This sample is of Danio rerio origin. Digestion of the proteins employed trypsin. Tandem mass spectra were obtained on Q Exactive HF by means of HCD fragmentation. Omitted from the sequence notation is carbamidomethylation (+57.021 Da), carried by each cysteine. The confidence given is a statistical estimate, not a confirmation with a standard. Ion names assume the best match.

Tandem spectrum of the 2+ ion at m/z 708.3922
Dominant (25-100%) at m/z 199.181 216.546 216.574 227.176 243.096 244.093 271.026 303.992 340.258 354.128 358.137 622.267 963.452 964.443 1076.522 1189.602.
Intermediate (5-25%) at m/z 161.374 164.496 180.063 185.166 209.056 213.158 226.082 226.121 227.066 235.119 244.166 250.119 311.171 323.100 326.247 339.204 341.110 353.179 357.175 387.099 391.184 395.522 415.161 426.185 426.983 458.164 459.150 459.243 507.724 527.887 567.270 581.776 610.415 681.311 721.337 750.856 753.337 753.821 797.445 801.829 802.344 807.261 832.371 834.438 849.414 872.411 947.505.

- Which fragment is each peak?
  a2 199.181 | b2 227.176 | b3 340.258 | y3 391.184 | y6 622.267 | y7 721.337 | y8-NH3 832.371 | y9 963.452 | y10 1076.522 | y11 1189.602

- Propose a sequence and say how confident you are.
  {"LLLLNQVGSSEDK": "very strong, 99%"}

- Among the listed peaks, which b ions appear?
  b2 and b3.

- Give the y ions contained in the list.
  y3, y6, y7, y9, y10 and y11.

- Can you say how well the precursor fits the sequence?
  That is an error of +2.2 ppm, since the calculated m/z is 708.3907.